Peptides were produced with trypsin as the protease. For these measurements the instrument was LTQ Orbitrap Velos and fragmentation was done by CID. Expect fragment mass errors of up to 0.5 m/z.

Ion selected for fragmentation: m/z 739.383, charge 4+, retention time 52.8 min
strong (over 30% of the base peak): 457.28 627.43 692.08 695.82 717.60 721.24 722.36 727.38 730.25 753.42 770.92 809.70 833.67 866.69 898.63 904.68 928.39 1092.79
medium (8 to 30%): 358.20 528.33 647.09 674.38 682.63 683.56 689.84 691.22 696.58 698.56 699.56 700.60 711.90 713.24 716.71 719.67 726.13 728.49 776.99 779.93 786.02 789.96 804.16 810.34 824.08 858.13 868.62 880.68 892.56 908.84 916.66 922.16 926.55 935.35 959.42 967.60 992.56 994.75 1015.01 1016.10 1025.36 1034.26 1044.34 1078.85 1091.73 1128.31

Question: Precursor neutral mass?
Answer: The value is 2953.503 Da, the product of (m/z − 1.00728) and 4.

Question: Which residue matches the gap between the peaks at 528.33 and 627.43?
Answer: The separation is 99.10, consistent with valine (V) at residue mass 99.07.

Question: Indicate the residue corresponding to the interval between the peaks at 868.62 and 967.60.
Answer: A residue mass of 99.07, that of valine (V), matches the observed gap of 98.98.

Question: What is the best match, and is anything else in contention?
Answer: TAAPEDGIIVATTRPETM(ox)LGDTAVAVNPK
P(correct): 99%
Close rivals: none

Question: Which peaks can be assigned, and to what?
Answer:
- 358.20: y3
- 457.28: y4
- 528.33: y5
- 627.43: y6
- 698.56: y7
- 779.93: y15++
- 858.13: y16++
- 868.62: b9
- 904.68: y26+++
- 908.84: y17++
- 928.39: y27+++
- 967.60: b10
- 992.56: b19++
- 994.75: y19++
- 1044.34: y20++
- 1078.85: b21++